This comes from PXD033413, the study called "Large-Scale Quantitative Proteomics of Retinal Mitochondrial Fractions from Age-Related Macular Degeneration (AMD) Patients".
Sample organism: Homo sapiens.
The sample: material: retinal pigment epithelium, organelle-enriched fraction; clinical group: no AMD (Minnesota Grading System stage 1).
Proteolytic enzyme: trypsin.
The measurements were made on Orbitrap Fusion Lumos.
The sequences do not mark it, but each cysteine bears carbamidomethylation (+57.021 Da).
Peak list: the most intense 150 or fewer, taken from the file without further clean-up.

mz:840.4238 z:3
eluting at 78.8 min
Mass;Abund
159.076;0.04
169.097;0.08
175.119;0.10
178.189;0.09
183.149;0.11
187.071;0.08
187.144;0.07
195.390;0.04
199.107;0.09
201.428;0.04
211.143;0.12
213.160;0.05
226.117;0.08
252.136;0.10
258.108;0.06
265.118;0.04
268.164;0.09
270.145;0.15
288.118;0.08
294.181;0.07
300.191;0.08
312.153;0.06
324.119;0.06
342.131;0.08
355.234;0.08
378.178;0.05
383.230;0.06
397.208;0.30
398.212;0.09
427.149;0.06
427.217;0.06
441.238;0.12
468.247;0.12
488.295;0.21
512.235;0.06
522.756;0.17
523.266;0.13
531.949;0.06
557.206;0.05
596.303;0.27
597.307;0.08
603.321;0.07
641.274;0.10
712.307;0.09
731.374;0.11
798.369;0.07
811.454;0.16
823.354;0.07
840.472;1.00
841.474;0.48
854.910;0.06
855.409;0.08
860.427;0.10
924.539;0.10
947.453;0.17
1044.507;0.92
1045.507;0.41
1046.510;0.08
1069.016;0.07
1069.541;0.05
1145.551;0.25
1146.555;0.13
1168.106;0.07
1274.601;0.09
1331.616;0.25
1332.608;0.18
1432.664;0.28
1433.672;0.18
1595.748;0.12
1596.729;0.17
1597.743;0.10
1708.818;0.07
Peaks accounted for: y1 at 175.119, y4 at 488.295, y5 at 603.321, y6 at 731.374, y7 at 860.427, y8 at 947.453, y9 at 1044.507, y9^2+ at 522.756, y10 at 1145.551, y11 at 1274.601, y12 at 1331.616, y13 at 1432.664, y14^2+ at 798.369, y15 at 1708.818, y15^2+ at 854.910, y19^2+ at 1069.016, b2 at 169.097, b3 at 270.145, b4 at 383.230, b8 at 811.454, b9 at 924.539, b3-H2O at 252.136, a4 at 355.234, int TG at 159.076, int GE at 187.071, int PT at 199.107, int VL at 213.160, int EQ at 258.108, int YT at 265.118, int TGE at 288.118, int TVV at 300.191, y15^2+ 13C at 855.409, y9 13C at 1045.507, y9 13C2 at 1046.510, y10 13C at 1146.555, y12 13C at 1332.608, y13 13C at 1433.672
Shortlist:
  APTIETVVLYTGETPSEQDQGKR (high, 99%)
Molecular formula: C108H175N29O40
Cleavages seen: 16 of 22
Source protein: Large ribosomal subunit protein bL32m (MRPL32, Q9BYC8)
Taxon: Homo sapiens
Residues the ladder does not order: A1-P2, E5-V8, Q20-K22